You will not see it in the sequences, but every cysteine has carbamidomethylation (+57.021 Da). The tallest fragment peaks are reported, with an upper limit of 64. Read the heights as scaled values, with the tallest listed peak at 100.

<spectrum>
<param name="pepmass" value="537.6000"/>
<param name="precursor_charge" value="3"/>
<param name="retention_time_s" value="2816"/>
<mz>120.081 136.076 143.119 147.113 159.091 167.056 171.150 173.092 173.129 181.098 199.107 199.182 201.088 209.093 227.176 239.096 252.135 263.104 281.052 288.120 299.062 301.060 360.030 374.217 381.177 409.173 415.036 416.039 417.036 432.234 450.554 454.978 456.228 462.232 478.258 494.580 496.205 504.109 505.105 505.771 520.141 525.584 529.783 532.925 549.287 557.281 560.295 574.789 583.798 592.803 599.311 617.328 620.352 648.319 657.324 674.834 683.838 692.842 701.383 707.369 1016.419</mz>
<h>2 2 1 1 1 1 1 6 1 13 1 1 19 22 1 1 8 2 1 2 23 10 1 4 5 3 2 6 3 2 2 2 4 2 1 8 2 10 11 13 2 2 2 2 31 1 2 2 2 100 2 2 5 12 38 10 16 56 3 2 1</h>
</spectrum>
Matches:
#1 EPAESSFRFWQAR (very likely)
Modified residues: none
Elemental formula: C73H103N21O21
Precursor error: +8.9 ppm
Matched intensity: 70%
Bonds covered: 10 of 12
Taxon: Homo sapiens
Fragment ions: y9^2 at 592.803 | y11^2 at 692.842 | y10^2 at 657.324 | y8^2 at 549.287 | b2-18 at 209.093 | int(AE) at 201.088 | y11-18^2 at 683.838 | y7^2 at 505.771 | y10-18^2 at 648.319 | y12^3 at 494.580 | int(AE-28) at 173.092 | y3 at 374.217 | b4-18 at 409.173 | y11^3 at 462.232 | y6^2 at 432.234 | b5-18 at 496.205 | y9-18^2 at 583.798 | int(AES) at 288.120 | imm(F) at 120.081 | y4 at 560.295 | y5 at 707.369 | a2 at 199.107 | imm(W) at 159.091

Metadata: The sample analysed here came from Homo sapiens. The peptides result from digestion with trypsin. These are HCD spectra.